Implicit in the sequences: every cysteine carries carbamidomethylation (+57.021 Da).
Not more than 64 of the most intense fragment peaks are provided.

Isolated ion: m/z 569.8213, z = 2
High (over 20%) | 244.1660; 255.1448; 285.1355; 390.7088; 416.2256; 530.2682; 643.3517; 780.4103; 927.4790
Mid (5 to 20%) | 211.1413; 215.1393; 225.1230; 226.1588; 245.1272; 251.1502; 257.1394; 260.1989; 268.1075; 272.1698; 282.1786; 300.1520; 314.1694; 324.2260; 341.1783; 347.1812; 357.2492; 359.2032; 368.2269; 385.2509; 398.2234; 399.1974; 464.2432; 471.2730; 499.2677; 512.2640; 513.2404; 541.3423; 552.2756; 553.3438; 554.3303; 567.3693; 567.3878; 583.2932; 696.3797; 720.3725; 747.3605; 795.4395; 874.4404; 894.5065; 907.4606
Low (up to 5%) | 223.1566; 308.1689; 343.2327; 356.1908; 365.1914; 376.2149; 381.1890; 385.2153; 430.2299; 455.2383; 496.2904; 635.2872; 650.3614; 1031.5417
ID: FPVVLSHPSR [0.90]
PTMs: none; Molecular formula: C53H83N15O13; Precursor error: -1.3 ppm; Share of listed intensity explained: 9%; Bond coverage: 6 of 9; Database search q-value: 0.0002; Stretches of unproven order: S6-H7, P8-R10
Peak labels: {"y3": 359.20, "y5": 583.29, "y6": 696.38, "y7": 795.44, "y7(2+)": 398.22, "y8": 894.51, "y9(2+)": 496.29, "b2": 245.13}

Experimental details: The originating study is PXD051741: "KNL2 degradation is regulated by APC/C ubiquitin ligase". The analysed material came from Arabidopsis thaliana. Conditions of this sample: extract: IgG bead affinity purification, in-gel tryptic digest. Proteins were cut into peptides with trypsin. Data acquired on maXis.